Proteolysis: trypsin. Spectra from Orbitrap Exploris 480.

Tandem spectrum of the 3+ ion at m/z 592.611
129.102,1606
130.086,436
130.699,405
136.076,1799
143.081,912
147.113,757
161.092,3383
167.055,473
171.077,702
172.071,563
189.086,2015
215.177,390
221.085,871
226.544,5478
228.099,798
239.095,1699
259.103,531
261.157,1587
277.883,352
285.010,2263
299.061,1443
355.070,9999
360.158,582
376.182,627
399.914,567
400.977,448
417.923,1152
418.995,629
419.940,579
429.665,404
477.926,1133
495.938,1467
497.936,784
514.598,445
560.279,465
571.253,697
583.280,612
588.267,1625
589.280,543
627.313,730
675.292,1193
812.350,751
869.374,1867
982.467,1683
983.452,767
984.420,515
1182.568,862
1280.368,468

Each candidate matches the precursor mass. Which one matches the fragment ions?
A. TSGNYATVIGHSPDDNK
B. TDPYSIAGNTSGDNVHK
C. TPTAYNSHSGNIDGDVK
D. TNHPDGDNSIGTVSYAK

Choice A (TSGNYATVIGHSPDDNK). Matched b and y ion counts: 12 for A, 1 for B, 1 for C and 1 for D.

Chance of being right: 0.99
Peak annotations:
a2: 161.09
b2: 189.09
y8: 869.37
imm. Y: 136.08
y9: 982.47
y5: 588.27
y1-H2O: 129.10
y2: 261.16
y6: 675.29
y11: 1182.57
b3-H2O: 228.10
y1: 147.11
y7: 812.35
y12++: 627.31
b2-H2O: 171.08
y3: 376.18
y11-NH3++: 583.28
b4: 360.16
int(SGN): 259.10
y1-NH3: 130.09